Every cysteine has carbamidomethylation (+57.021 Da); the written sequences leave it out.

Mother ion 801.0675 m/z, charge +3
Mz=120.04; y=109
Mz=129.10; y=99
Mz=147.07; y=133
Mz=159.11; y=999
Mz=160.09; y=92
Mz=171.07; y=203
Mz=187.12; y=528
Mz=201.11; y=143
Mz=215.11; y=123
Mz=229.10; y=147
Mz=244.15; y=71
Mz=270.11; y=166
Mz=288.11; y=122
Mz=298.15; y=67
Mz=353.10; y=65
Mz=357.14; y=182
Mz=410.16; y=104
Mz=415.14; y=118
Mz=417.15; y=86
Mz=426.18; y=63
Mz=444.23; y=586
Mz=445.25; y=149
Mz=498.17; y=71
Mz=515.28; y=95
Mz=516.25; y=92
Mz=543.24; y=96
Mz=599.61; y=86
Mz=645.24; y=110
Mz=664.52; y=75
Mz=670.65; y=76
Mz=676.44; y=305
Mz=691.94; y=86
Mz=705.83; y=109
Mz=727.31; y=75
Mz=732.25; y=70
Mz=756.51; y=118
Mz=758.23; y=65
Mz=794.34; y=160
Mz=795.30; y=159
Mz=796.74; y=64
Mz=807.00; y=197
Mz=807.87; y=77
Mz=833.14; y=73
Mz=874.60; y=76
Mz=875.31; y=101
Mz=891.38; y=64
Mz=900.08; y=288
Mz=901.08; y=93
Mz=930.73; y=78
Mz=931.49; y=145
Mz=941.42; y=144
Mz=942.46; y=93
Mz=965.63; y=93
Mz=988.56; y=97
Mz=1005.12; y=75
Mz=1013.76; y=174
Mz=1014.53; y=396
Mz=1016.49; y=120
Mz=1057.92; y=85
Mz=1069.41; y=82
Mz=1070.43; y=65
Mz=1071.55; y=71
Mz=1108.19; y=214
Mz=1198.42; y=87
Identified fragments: 120.04 immonium F; 129.10 y1-18; 147.07 y1; 187.12 b2; 229.10 y2-17; 270.11 b3-18; 288.11 b3; 357.14 b4-18; 426.18 y4-18; 444.23 y4; 445.25 y4 iso1; 543.24 y5; 676.44 y18^3; 691.94 y13^2; 756.51 y14^2; 794.34 y8; 807.00 y15^2; 833.14 b15^2; 900.08 y16^2; 941.42 y9; 942.46 y9 iso1; 965.63 y17^2; 1005.12 y18-18^2; 1057.92 y19^2; 1069.41 y10 or b20-18^2; 1108.19 y20^2
First choice: SVTSPMWTEIAEQFGGHVPTVK, probability 99%
PTMs: none; Mass error: +1.0 ppm; Intensity explained: 47%; Bond coverage: 14 of 21; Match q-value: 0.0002; Precursor neutral mass: 2400.181 Da

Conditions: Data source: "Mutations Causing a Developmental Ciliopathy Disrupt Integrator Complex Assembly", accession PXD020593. The study covers Drosophila melanogaster and Homo sapiens. The proteins were cleaved with trypsin. Source instrument: Orbitrap Fusion. MS2 resolution: low (0.5 m/z tolerance).